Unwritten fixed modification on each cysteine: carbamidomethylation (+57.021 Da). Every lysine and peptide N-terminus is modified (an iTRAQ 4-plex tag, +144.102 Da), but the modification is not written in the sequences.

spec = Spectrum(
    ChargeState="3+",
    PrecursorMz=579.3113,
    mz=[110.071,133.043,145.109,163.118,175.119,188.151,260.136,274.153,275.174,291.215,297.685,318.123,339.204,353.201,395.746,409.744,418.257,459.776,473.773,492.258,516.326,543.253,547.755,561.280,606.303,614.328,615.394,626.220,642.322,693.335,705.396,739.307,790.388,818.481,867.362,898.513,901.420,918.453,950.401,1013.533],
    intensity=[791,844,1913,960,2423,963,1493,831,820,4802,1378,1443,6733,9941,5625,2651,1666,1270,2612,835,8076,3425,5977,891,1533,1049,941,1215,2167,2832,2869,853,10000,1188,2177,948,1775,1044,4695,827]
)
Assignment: KCQIQPSGTLCR
Est. probability: 99%
Also possible: nothing close
PTMs: only the fixed ones | Chemical formula: C66[13C]6H126N22[15N]2O21S2 | Precursor error: +0.5 ppm | Share of listed intensity explained: 48% | Backbone bonds with an ion: 6 of 11 | From protein: Disintegrin and metalloproteinase domain-containing protein 24 (Adam24, Q9R160) | Protein's organism: Mus musculus
What each peak is: 790.388: y7, 353.201: b3 2+, 339.204: IQP internal, 705.396: b3, 693.335: y6, 409.744: b4 2+, 473.773: b5 2+, 175.119: y1, 145.109: whole tag, 901.420: y8-NH3, 606.303: y5, 318.123: y2-NH3, 818.481: b4, 918.453: y8, 133.043: immonium C(cam)

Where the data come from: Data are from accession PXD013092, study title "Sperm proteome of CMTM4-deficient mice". The sample was prepared from Mus musculus. Conditions of this sample: material: sperm; itraq mix: Cmtm4 knockout and wild type. Enzyme used for proteolysis: trypsin. Measured on Q Exactive.